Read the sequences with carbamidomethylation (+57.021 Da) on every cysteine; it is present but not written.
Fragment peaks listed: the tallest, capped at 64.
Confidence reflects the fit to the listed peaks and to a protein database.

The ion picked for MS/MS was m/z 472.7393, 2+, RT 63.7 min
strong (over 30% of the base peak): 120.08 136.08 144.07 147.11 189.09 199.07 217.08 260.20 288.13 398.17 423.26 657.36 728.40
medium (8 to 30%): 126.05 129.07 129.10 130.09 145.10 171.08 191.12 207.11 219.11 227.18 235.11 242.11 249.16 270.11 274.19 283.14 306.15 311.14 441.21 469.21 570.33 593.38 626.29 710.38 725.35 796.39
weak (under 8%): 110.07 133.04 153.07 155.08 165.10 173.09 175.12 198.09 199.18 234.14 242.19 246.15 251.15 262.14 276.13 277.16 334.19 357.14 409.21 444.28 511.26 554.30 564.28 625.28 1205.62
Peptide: DTASFYLK, 0.99
PTMs: none
Elemental formula: C44H65N9O14
Precursor error: -1.1 ppm
Intensity explained: 72%
Bond coverage: 6 of 7
Neutral mass: 943.464 Da
Order taken from the database: D1-T2
Peak labels:
m/z 147.11: y1
m/z 260.20: y2
m/z 423.26: y3
m/z 570.33: y4
m/z 657.36: y5
m/z 728.40: y6
m/z 217.08: b2
m/z 129.10: y1-H2O
m/z 130.09: y1-NH3
m/z 242.19: y2-H2O
m/z 277.16: y4-NH3++
m/z 710.38: y6-H2O
m/z 199.07: b2-H2O
m/z 270.11: b3-H2O
m/z 357.14: b4-H2O
m/z 189.09: a2
m/z 145.10: internal-TA-CO
m/z 155.08: internal-TA-H2O
m/z 173.09: internal-TA
m/z 207.11: internal-SF-CO
m/z 235.11: internal-SF
m/z 283.14: internal-FY-CO
m/z 288.13: internal-ASF-H2O
m/z 306.15: internal-ASF
m/z 311.14: internal-FY
m/z 398.17: internal-SFY
m/z 469.21: internal-ASFY
m/z 511.26: internal-SFYL
m/z 120.08: imm(F)
m/z 136.08: imm(Y)

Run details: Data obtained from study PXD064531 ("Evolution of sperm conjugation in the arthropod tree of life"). Sample details: organism: Cuerna striata; material: spermatostyles (pooled from several males); extract: SDS-PAGE gel slice, in-gel tryptic digest; fraction: gel slice 4. Enzyme: trypsin. The experiment used Orbitrap Fusion Lumos as its mass spectrometer.